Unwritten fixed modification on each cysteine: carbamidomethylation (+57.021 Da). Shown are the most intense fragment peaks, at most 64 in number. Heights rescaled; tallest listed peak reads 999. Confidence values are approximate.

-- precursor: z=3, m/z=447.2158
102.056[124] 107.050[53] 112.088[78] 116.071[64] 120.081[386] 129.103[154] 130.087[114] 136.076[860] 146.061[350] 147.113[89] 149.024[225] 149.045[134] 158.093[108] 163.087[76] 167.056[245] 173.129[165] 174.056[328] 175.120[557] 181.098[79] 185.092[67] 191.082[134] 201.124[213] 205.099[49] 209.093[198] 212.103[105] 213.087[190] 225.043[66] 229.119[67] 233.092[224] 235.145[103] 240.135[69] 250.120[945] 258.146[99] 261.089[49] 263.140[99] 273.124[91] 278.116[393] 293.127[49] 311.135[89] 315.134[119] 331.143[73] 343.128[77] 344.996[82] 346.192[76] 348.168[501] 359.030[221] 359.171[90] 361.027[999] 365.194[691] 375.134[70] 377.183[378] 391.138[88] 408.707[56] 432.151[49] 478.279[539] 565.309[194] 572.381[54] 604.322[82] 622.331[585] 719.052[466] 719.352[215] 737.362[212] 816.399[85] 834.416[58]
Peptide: NYVEPDGSLW[Trp->Kynurenin]R
Match confidence: 0.90
Other candidates: n/a
Mods: oxidation to kynurenine on W10
Chemical formula: C59H86N16O20
Precursor error: +3.8 ppm
Bond coverage: 9 of 10
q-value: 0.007
Protein: ATP-dependent 6-phosphofructokinase (pfkA, A0AA87TGX3)
Measured neutral mass: 1338.626 Da
Residues whose order the peaks leave open: N1-Y2
Assignments: immonium E 102.056 | immonium R-NH3 112.088 | immonium Y 136.076 | y1-NH3 158.093 | SL-CO internal 173.129 | y1 175.120 | PD-CO internal 185.092 | SL internal 201.124 | PD internal 213.087 | VE internal 229.119 | YV-CO internal 235.145 | GSL-H2O internal 240.135 | a2 250.120 | GSL internal 258.146 | b2-NH3 261.089 | YV internal 263.140 | b2 278.116 | y2-NH3 348.168 | b3-H2O 359.171 | y2 365.194 | b3 377.183 | y7-H2O^2 408.707 | y3 478.279 | y4 565.309 | y5-H2O 604.322 | y5 622.331 | y6-H2O 719.352 | y6 737.362 | y7-H2O 816.399 | y7 834.416

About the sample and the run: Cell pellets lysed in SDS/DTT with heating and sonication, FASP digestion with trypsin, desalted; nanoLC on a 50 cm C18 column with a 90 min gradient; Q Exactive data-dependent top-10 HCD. The enzyme used for digestion was trypsin. The instrument was Q Exactive.